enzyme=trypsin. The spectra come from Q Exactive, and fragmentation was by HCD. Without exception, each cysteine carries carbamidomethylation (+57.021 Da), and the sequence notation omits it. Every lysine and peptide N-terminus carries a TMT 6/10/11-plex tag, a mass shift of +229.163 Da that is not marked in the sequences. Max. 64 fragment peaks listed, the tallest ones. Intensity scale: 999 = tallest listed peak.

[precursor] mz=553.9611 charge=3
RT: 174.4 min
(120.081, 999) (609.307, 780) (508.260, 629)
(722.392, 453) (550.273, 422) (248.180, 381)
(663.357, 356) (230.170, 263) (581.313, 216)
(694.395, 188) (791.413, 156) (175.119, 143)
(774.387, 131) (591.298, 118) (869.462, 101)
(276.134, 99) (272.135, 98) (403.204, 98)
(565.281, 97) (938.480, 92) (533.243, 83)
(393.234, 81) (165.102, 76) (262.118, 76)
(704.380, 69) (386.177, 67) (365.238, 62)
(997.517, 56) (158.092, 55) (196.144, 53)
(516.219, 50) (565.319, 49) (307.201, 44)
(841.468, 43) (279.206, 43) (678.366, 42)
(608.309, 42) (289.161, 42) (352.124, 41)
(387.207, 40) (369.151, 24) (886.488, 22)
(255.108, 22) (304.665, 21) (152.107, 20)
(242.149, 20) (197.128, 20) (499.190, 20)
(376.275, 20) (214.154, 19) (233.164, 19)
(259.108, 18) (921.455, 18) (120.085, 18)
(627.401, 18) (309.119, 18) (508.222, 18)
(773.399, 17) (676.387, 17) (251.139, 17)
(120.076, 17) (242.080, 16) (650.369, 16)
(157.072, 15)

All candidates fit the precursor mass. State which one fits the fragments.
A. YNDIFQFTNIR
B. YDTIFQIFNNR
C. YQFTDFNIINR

Candidate B. b and y ion matches: 3 for A, 13 for B and 3 for C.

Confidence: near certain
Annotation:
* 120.081 = F immonium
* 609.307 = b(3)
* 508.260 = b(2)
* 722.392 = b(4)
* 550.273 = y(4)
* 663.357 = y(5)
* 230.170 = whole tag
* 581.313 = a(3)
* 694.395 = a(4)
* 791.413 = y(6)
* 175.119 = y(1)
* 774.387 = y(6)-17
* 591.298 = b(3)-18
* 869.462 = b(5)
* 276.134 = internal FQ
* 272.135 = y(2)-17
* 403.204 = y(3)
* 938.480 = y(7)
* 533.243 = y(4)-17
* 393.234 = b(1)
* 262.118 = internal FN
* 704.380 = b(4)-18
* 386.177 = y(3)-17
* 365.238 = a(1)
* 997.517 = b(6)
* 158.092 = y(1)-17
* 841.468 = a(5)
* 289.161 = y(2)
* 242.149 = internal QI
* 214.154 = internal QI-28
* 921.455 = y(7)-17